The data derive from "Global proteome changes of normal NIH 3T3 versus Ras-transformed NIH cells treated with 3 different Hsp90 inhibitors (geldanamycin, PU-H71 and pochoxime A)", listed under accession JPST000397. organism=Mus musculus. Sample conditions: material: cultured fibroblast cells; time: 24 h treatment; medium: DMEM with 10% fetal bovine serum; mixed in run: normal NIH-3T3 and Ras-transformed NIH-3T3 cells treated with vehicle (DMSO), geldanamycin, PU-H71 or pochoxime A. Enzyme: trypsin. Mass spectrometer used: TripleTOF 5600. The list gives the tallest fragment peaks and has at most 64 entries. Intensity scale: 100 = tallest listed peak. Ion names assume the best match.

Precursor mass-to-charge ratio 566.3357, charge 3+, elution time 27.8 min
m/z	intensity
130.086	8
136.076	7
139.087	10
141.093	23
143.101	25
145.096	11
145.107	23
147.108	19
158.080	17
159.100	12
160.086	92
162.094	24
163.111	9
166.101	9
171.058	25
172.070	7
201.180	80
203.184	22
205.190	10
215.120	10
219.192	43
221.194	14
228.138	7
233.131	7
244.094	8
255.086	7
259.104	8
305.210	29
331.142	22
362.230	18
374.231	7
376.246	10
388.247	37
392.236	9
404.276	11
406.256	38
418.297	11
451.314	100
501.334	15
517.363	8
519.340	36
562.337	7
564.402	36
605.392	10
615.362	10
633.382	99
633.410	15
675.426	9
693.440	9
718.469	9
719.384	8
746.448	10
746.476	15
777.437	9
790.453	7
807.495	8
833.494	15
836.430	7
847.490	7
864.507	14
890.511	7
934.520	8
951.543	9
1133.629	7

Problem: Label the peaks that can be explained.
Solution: 451.314 [y1] | 633.382 [b3] | 406.256 [b1] | 519.340 [b2] | 564.402 [y2] | 305.210 [whole tag] | 833.494 [b5] | 746.476 [b4] | 501.334 [b2-H2O] | 864.507 [y5] | 615.362 [b3-H2O] | 605.392 [a3] | 675.426 [y3-H2O] | 718.469 [a4] | 693.440 [y3] | 951.543 [y6] | 259.104 [internal SGN] | 934.520 [y6-NH3] | 807.495 [y4] | 847.490 [y5-NH3] | 790.453 [y4-NH3] | 890.511 [b6] | 1133.629 [b8]

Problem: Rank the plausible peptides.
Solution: (+304.21)-TLNLSGNELK(+304.21) (99%)